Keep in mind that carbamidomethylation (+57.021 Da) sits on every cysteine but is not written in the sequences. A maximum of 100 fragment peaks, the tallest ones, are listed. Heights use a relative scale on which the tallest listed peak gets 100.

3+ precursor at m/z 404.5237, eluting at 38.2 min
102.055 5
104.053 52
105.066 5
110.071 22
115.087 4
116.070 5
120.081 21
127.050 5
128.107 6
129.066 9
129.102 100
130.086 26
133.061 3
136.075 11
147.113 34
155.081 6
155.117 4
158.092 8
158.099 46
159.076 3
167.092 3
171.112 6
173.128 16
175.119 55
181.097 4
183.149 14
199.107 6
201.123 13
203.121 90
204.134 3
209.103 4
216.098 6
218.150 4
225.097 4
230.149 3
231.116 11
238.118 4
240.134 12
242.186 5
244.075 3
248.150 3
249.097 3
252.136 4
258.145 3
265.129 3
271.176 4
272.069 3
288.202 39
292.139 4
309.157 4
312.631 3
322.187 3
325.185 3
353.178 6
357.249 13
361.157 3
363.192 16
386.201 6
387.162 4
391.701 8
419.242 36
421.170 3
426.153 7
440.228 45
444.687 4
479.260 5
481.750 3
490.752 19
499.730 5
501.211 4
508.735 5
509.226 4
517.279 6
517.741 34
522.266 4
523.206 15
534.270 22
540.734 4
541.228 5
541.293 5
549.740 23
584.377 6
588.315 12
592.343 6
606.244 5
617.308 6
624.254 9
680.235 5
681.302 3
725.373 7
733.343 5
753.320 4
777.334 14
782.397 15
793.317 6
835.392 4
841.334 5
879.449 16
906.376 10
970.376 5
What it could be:
* LKECM[+15.9949]DMLR (secure, 99%)
PTMs: oxidation on M5; Formula: C48H86N14O16S3; Calculated mass: 1210.5508 Da; Mass error: -1.3 ppm; Explained intensity: 29%; Backbone bonds with an ion: 8 of 8; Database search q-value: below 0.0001; Taxon: Homo sapiens
Interpreted peaks: imm. E 102.055, imm. M 104.053, y1-NH3 158.092, y1 175.119, b2 242.186, y2-NH3 271.176, y2 288.202, y3 419.242, y6++ 421.170, y8-CH4SO++ 517.741, y4 534.270, y8-H2O++ 540.734, y8-NH3++ 541.228, y8++ 549.740, y5-CH4SO 617.308, y5 681.302, y6-CH4SO 777.334, b6 793.317, y6 841.334, y7-CH4SO 906.376, y7 970.376

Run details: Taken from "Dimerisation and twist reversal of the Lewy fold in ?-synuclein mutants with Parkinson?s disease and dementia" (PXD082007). The sample under study is from Homo sapiens. The peptides come from proteins digested with trypsin. Fragmentation mode: HCD.